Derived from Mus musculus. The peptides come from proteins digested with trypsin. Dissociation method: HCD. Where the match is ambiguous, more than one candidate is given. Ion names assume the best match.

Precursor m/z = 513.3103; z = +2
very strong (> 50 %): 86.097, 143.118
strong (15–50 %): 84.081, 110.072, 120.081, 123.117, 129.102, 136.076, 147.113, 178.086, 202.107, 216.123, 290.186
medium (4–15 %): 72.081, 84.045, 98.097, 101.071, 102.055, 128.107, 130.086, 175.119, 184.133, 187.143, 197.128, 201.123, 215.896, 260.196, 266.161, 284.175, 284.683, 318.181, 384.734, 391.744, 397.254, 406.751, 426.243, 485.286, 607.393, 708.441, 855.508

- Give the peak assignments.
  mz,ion
147.11,y1 +K
284.18,y2 +H
397.25,y3 +L
607.39,y5 +PL
708.44,y6 +T
855.51,y7 +F
318.18,b2 +(cam)-IF
129.10,y1-H2O
130.09,y1-NH3
266.16,y2-H2O
143.12,a1
290.19,a2
84.08,imm K-NH3
86.10,imm L/I
110.07,imm H
120.08,imm F

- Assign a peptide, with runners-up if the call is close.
  (cam)-IFTPLLHK
Estimated confidence: 85%

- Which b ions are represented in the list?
  b2.

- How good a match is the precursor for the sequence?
  The m/z calculates to 513.3108, so the error is -0.9 ppm.

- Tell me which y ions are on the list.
  y1, y2, y3, y5, y6 and y7.

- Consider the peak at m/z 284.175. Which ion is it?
  The annotation at m/z 284.175 is y2, which stands for the last 2 residues (HK), charge 1+.